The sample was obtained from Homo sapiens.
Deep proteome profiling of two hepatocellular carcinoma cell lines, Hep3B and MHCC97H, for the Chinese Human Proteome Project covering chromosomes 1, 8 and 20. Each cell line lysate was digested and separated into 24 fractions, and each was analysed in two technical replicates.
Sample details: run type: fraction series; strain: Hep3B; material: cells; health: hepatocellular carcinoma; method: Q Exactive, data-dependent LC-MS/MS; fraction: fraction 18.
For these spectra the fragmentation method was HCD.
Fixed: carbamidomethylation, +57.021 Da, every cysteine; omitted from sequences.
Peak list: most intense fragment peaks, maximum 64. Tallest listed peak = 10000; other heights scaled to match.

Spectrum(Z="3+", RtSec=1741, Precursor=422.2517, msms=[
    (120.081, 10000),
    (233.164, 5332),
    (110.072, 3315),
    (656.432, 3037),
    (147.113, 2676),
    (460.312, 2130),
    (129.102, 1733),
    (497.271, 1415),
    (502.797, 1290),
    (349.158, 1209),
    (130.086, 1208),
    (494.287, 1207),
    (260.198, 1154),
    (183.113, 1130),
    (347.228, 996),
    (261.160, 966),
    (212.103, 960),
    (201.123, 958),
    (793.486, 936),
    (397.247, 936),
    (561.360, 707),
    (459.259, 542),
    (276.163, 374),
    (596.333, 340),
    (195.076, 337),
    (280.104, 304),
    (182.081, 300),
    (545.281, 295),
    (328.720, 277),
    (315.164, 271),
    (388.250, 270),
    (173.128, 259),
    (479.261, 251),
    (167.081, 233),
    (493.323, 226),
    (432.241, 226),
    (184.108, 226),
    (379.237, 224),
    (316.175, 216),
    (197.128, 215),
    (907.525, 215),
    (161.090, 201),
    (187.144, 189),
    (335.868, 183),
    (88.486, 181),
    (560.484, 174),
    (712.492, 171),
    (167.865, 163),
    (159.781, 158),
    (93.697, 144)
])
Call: FLPNHPVISLK, almost certain
Modified residues: none; Molecular formula: C61H97N15O14; Matched intensity: 83%; Bond coverage: 8 of 10; Measured neutral mass: 1263.733 Da; Order not fixed by the main ion series: F1-L2, P6-V7
What each peak is:
- 147.11: y1
- 260.20: y2
- 347.23: y3
- 460.31: y4
- 656.43: y6
- 328.72: y6^2+
- 793.49: y7
- 397.25: y7^2+
- 907.53: y8
- 502.80: y9^2+
- 261.16: b2
- 129.10: y1-18
- 130.09: y1-17
- 388.25: y7-18^2+
- 494.29: y9-17^2+
- 233.16: a2
- 173.13: int IS-28
- 183.11: int IS-18
- 184.11: int PN-28
- 197.13: int PV
- 201.12: int IS
- 212.10: int PN
- 545.28: int PNHPV
- 110.07: Imm-H
- 120.08: Imm-F